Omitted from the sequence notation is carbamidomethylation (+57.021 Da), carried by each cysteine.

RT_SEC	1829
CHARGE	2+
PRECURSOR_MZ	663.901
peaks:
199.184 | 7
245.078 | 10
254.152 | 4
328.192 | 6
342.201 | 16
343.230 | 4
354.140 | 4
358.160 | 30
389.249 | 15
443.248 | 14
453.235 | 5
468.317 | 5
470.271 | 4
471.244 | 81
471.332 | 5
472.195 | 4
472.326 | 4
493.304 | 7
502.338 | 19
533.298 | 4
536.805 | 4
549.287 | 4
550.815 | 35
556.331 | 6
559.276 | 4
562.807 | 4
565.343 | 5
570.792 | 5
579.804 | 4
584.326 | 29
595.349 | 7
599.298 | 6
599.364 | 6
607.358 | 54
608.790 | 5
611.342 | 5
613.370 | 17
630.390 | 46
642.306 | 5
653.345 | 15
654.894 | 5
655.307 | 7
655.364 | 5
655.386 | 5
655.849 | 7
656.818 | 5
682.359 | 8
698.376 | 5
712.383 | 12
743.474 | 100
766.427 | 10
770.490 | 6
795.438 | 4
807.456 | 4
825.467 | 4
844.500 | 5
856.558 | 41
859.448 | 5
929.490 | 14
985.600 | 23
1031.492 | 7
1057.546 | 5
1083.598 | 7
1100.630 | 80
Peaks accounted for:
245.078,int(DE)
342.201,b3+
358.160,int(LDE)
389.249,y3+
443.248,a4+
453.235,b4-H2O+
468.317,int(IIQI)
471.244,b4+
493.304,y8++
502.338,y4+
550.815,y9++
556.331,a5+
584.326,b5+
607.358,y10++
613.370,y5-NH3+
630.390,y5+
654.894,p-H2O++
655.386,p-NH3++
743.474,y6+
807.456,b7-H2O+
825.467,b7+
856.558,y7+
985.600,y8+
1083.598,y9-NH3+
1100.630,y9+
Rank 1: ILDEIIQINKK
Estimated confidence: 0.99
PTMs: none
Theoretical neutral mass: 1325.7919 Da
Explained intensity: 74%
Bond coverage: 8 of 10
Observed mass: 1325.787 Da
Residues whose order the peaks leave open: N9-K11

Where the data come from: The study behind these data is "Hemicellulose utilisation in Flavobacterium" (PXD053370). The sample was obtained from Flavobacterium sp. F52. The sample: strain: DSM2064 (UW101); material: whole cells; medium: minimal A medium with xyloglucan. The sample was digested using trypsin. The instrument in this experiment was Orbitrap Fusion.